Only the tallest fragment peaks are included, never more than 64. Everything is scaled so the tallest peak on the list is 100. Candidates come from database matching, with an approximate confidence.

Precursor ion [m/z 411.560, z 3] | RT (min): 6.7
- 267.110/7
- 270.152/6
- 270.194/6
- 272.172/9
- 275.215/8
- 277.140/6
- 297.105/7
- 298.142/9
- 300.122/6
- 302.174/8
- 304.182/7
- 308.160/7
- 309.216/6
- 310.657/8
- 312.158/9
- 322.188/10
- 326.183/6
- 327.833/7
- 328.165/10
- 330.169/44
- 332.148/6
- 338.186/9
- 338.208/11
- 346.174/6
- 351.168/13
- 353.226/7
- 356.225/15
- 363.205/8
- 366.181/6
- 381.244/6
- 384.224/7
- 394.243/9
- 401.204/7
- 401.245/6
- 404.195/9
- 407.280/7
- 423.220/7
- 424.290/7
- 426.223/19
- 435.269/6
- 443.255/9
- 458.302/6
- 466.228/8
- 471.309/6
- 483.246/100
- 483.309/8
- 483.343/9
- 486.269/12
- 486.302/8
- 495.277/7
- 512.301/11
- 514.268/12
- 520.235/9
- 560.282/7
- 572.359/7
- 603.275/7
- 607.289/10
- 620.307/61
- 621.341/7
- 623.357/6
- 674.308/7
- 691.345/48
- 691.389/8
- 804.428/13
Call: VSELLAHGGHGR (confidence 90%)
Modifications: none
Chemical formula: C52H85N19O16
Bond coverage: 5 of 11
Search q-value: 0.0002
From protein: Predicted protein (LOC123443029, F2CRD6)
Location: 342-353
Species: Hordeum vulgare
Measured neutral mass: 1231.658 Da
Peaks accounted for:
y4	426.223
y5	483.246
y6	620.307
y6++	310.657
y7	691.345
y7++	346.174
y8	804.428
y6-NH3	603.275
b3-H2O	298.142
int SEL-H2O	312.158
int LAH	322.188
int SEL	330.169
int SELL	443.255

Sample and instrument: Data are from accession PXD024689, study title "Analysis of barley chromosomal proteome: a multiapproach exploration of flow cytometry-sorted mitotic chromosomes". The sample material stems from Hordeum vulgare. The sample: strain: Morex. Enzymatic digestion was performed using trypsin. The peptides were measured on maXis.